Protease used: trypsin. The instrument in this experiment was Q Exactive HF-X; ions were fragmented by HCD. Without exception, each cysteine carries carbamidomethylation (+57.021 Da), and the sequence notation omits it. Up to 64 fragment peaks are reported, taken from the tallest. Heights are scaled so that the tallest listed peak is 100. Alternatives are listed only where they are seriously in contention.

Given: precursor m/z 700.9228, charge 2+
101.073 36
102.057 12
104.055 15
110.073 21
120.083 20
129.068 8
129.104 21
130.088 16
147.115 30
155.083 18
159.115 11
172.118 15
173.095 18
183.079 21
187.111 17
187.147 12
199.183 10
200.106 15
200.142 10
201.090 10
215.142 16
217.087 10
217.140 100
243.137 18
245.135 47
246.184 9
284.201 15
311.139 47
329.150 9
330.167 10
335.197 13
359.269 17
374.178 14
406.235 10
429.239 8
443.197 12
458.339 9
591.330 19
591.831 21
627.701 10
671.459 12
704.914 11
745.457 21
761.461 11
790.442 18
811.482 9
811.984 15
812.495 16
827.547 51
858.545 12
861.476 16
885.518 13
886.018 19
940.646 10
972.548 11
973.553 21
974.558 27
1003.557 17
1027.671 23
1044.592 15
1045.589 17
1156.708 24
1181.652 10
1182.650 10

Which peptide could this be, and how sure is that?
* MLESLGVNVVLVK [0.99]

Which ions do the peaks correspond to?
[(147.115, "y1"), (246.184, "y2"), (359.269, "y3"), (458.339, "y4"), (671.459, "y6"), (827.547, "y8"), (1027.671, "y10"), (1156.708, "y11"), (245.135, "b2"), (374.178, "b3"), (129.104, "y1-H2O"), (130.088, "y1-NH3"), (443.197, "b4-H2O"), (217.140, "a2"), (102.057, "E immonium"), (104.055, "M immonium")]
Likely also present: SVLELAGVADITSK [z=2] - b2 187.111, y3 335.197, b4 429.239, y8 790.442, y9 861.476, y10 974.558